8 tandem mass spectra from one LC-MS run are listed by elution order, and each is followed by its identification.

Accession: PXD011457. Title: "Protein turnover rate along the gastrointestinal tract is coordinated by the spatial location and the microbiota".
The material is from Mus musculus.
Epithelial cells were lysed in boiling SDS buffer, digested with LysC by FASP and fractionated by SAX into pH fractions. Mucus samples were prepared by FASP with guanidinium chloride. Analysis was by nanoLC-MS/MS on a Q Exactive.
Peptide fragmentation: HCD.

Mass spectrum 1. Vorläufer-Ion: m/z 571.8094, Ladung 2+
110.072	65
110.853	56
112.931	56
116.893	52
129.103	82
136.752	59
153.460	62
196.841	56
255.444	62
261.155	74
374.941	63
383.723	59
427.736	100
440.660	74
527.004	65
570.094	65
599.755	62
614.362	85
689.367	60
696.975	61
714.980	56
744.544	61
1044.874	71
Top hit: KRTVEMHNK (confidence 0.90)
Share of listed intensity explained: 20%
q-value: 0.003
Residues the ladder does not order: K1-E5, M6-H7, N8-K9
Ion assignments: 110.072 is immonium H, 129.103 is y1-H2O, 261.155 is y2, 614.362 is b5

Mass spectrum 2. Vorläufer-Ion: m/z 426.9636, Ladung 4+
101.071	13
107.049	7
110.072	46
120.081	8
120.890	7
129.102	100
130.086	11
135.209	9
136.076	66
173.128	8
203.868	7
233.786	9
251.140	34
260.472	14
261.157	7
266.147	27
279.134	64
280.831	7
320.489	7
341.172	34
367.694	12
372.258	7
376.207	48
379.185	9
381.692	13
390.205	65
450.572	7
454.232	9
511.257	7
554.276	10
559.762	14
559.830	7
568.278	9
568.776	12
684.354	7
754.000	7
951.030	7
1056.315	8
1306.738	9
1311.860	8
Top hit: SQRRGGHQNNYKPY (confidence 0.90)
Share of listed intensity explained: 49%
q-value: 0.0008
Residues the ladder does not order: S1-H7, Y11-K12, P13-Y14
Ion assignments: 101.071 is immonium Q, 110.072 is immonium H, 136.076 is immonium Y, 260.472 is b7 3+, 279.134 is y2, 341.172 is b9 3+, 379.185 is b10 3+, 381.692 is b7-NH3 2+, 390.205 is b7 2+, 454.232 is b8 2+, 511.257 is b9 2+, 559.762 is b10-NH3 2+, 568.278 is b10 2+, 568.776 is b10 2+ isotope

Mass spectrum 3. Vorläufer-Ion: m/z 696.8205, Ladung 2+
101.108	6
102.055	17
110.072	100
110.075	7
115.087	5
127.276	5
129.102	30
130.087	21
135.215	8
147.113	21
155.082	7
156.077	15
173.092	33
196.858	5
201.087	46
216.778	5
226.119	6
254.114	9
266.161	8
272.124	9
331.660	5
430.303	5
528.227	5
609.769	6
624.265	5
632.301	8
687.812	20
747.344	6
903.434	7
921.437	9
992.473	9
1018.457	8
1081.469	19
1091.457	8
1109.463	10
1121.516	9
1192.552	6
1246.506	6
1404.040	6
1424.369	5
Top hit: EAAEAYRASC[+57.0215]HK (confidence 0.99)
Share of listed intensity explained: 77%
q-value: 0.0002
Residues the ladder does not order: Y6-C10
Ion assignments: 101.108 is immonium K, 102.055 is a1, 110.072 is immonium H, 129.102 is y1-H2O, 130.087 is y1-NH3, 147.113 is y1, 173.092 is a2, 201.087 is b2, 254.114 is b3-H2O, 266.161 is y2-H2O, 272.124 is b3, 632.301 is y11 2+, 687.812 is precursor-H2O 2+, 903.434 is y7-H2O, 921.437 is y7, 992.473 is y8, 1081.469 is a10, 1091.457 is b10-H2O, 1109.463 is b10, 1121.516 is y9, 1192.552 is y10

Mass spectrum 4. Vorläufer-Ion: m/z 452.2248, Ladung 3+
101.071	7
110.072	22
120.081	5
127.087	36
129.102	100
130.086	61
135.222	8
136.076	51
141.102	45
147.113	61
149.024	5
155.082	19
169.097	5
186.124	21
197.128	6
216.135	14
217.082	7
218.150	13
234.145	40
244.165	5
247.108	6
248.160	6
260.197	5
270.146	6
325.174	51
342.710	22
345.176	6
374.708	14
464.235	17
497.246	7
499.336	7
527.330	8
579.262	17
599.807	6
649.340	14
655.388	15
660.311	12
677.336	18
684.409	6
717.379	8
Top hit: KRGDGYVDTESK (confidence 0.90)
Share of listed intensity explained: 54%
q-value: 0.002
Residues the ladder does not order: K1-Y6, T9-E10
Ion assignments: 129.102 is y1-H2O, 130.086 is y1-NH3, 136.076 is immonium Y, 147.113 is y1, 216.135 is y2-H2O, 234.145 is y2, 345.176 is y3-H2O, 464.235 is y4, 497.246 is b5-NH3, 579.262 is y5, 649.340 is a6, 660.311 is b6-NH3, 677.336 is b6

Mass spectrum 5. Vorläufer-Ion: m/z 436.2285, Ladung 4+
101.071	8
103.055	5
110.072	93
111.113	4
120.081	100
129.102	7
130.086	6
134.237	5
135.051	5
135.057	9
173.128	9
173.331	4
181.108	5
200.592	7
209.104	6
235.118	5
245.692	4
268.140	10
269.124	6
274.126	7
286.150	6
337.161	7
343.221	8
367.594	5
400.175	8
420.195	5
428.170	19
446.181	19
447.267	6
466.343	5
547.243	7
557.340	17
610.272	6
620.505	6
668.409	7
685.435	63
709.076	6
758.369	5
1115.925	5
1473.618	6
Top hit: ERC[+57.0215]FQGAAHPVRVSK (confidence 0.90)
Share of listed intensity explained: 73%
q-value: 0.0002
Residues the ladder does not order: E1-R2, F4-A7, A8-H9, P10-K15
Ion assignments: 101.071 is immonium Q, 110.072 is immonium H, 120.081 is immonium F, 129.102 is y1-H2O, 130.086 is y1-NH3, 181.108 is internal AH-CO, 209.104 is internal AH, 235.118 is internal HP, 268.140 is b2-H2O, 269.124 is b2-NH3, 286.150 is b2, 337.161 is internal GAAH, 343.221 is y6 2+, 428.170 is b3-H2O, 446.181 is b3, 447.267 is y8 2+, 668.409 is y6-NH3, 685.435 is y6

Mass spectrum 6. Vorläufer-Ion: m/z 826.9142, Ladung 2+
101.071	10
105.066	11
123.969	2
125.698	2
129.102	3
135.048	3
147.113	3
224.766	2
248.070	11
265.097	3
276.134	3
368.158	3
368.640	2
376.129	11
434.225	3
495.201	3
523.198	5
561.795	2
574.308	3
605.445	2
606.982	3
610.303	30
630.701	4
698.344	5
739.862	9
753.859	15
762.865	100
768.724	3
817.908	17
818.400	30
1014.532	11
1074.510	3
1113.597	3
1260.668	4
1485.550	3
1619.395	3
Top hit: SC[+57.0215]QFVAVRRDTGEK (confidence 0.90)
Share of listed intensity explained: 49%
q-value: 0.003
Residues the ladder does not order: S1-C2, V5-D10, T11-E13
Ion assignments: 101.071 is immonium Q, 129.102 is y1-H2O, 147.113 is y1, 248.070 is b2, 276.134 is internal QF, 376.129 is b3, 434.225 is y4, 495.201 is a4, 523.198 is b4, 610.303 is b10 2+, 753.859 is b13 2+, 817.908 is precursor-H2O 2+, 818.400 is precursor-NH3 2+, 1014.532 is y9-NH3, 1113.597 is y10-NH3, 1260.668 is y11-NH3

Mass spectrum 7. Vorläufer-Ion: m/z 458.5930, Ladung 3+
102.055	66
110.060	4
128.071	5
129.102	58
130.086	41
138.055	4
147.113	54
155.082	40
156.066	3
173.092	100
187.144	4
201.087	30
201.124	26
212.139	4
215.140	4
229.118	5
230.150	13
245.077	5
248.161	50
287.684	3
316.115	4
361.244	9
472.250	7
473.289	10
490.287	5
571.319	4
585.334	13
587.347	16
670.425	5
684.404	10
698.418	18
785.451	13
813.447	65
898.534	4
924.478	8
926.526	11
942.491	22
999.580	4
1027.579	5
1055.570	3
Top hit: AEDISRVLEITK (confidence 0.99)
Share of listed intensity explained: 67%
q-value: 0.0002
Residues the ladder does not order: A1-E2, S5-L8
Ion assignments: 102.055 is immonium E, 129.102 is y1-H2O, 130.086 is y1-NH3, 147.113 is y1, 173.092 is a2, 187.144 is internal IT-CO, 201.087 is b2, 201.124 is internal IS, 215.140 is internal IT, 229.118 is internal DI, 230.150 is y2-H2O, 245.077 is internal ED, 248.161 is y2, 316.115 is b3, 361.244 is y3, 472.250 is internal DISR, 473.289 is y8 2+, 490.287 is y4, 587.347 is y10 2+

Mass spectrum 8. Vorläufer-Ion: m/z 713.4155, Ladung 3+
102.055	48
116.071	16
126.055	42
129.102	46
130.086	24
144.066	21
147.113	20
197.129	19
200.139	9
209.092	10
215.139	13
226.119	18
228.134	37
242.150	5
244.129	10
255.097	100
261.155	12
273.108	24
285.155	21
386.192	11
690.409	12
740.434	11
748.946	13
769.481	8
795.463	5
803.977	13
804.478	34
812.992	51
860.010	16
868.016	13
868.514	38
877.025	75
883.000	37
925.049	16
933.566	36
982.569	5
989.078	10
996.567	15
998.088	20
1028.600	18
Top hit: [+42.0106]-TELQSALLLRRQLAELNK (confidence 0.90)
Share of listed intensity explained: 77%
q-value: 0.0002
Residues the ladder does not order: A6-E15
Ion assignments: 102.055 is immonium E, 116.071 is a1, 129.102 is y1-H2O, 130.086 is y1-NH3, 144.066 is b1, 147.113 is y1, 200.139 is internal LN-CO, 228.134 is internal LN, 242.150 is internal LQ, 244.129 is y2-NH3, 255.097 is b2-H2O, 261.155 is y2, 273.108 is b2, 386.192 is b3, 769.481 is y13 2+, 804.478 is y14-NH3 2+, 812.992 is y14 2+, 868.016 is y15-H2O 2+, 868.514 is y15-NH3 2+, 877.025 is y15 2+, 883.000 is b15 2+, 925.049 is y16-NH3 2+, 933.566 is y16 2+, 989.078 is y17-H2O 2+, 996.567 is b17 2+, 998.088 is y17 2+